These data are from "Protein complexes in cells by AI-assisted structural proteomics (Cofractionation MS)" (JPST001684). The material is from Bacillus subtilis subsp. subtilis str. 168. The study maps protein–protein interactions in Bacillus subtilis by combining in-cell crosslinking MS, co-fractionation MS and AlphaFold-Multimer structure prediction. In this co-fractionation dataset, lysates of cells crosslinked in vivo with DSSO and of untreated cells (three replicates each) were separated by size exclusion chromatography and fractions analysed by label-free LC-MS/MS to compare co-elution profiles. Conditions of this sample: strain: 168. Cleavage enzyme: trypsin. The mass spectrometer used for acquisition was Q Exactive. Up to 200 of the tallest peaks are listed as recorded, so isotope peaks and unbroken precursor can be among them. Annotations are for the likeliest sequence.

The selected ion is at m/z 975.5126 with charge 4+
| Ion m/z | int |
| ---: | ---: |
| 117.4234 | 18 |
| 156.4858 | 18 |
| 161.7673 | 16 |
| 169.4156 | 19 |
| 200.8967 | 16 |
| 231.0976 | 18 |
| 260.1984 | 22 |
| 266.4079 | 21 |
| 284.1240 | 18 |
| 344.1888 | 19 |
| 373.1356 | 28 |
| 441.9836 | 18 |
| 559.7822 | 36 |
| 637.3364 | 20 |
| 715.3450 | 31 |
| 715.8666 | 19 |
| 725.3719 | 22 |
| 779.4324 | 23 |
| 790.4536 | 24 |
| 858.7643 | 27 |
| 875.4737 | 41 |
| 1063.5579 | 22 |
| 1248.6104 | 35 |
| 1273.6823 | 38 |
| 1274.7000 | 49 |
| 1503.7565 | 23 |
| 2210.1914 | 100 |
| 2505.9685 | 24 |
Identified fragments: 260.20 y2 +LK | 1063.56 y10 | 1273.68 y12 +PL | 2210.19 y22 | 875.47 b8 | 559.78 b10²⁺ +NE | 715.35 b13-H2O²⁺ | 1503.76 b29-H2O²⁺ | 231.10 int. TE | 284.12 int. PEG | 373.14 int. NEE
Assignment: NHPNVTVINEEVTEIPEGPTIIATGPLTSESLSAQLK - tentative
Observed mass: 3898.021 Da